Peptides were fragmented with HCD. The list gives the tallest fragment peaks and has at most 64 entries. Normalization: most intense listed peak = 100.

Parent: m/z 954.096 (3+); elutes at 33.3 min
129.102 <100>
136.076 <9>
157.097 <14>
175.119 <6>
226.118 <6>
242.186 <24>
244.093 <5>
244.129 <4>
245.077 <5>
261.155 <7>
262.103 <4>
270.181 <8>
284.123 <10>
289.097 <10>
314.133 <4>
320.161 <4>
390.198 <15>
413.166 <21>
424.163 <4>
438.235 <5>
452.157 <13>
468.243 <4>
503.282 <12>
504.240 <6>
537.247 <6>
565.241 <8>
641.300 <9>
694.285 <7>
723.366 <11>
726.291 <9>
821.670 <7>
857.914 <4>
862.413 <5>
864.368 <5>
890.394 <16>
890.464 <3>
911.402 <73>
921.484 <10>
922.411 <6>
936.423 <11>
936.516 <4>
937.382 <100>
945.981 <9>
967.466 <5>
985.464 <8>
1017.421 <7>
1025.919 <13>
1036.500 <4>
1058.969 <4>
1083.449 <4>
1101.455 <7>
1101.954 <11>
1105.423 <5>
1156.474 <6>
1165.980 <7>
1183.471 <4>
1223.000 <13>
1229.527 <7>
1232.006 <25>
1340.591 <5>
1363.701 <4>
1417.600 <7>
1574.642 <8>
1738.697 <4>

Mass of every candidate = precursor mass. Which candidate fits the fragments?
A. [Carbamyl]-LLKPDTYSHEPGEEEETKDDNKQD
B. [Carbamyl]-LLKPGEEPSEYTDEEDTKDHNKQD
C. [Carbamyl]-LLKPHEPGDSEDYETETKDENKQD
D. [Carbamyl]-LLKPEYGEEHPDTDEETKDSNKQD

Candidate B. Ion types: b and y; matched: 7 for A, 12 for B, 7 for C and 7 for D.

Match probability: 0.99
Ions assigned: [(129.102, "a1"), (136.076, "Imm-Y"), (157.097, "b1"), (242.186, "a2"), (244.093, "y2-H2O"), (245.077, "y2-NH3"), (262.103, "y2"), (270.181, "b2"), (284.123, "int(PGE)"), (314.133, "int(EPS)"), (390.198, "y3"), (413.166, "int(PGEE)"), (504.240, "y4"), (641.300, "y5"), (821.670, "y21^3"), (864.368, "y22^3"), (890.464, "b8-NH3"), (967.466, "y8-H2O"), (985.464, "y8"), (1017.421, "y17-NH3^2"), (1025.919, "y17^2"), (1183.471, "y20^2"), (1223.000, "y21-H2O^2"), (1229.527, "y10"), (1232.006, "y21^2"), (1574.642, "y13")]